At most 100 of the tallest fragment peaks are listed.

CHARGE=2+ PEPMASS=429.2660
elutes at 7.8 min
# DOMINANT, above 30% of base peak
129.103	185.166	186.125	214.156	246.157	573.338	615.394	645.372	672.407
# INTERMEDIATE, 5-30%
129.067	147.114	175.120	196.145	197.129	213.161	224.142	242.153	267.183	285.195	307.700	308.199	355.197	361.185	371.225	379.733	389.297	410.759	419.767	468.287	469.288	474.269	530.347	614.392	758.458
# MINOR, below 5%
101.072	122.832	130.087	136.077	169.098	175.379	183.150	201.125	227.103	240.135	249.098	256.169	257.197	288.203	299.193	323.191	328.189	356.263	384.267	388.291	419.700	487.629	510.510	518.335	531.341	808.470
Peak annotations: b2-NH3+ (169.098); y1+ (175.120); b2+ (186.125); y2+ (246.157); a3+ (257.197); b3-H2O+ (267.183); b3+ (285.195); int(VLD) (328.189); y3+ (361.185); b4+ (384.267); y4+ (474.269); y5+ (573.338); y6+ (672.407)
Putative IDs: {"GKVVLDAR": "99%"}
Formula: C37H68N12O11
Error: +5.1 ppm
Matched intensity: 34%
Cleavages seen: 6 of 7
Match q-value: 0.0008
Protein match: Glycine--tRNA ligase beta subunit (glyS, A0A4P6HJZ1)

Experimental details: The proteins had been digested by trypsin. The peptide ions were fragmented by HCD; the mass spectrometer was Orbitrap Exploris 480.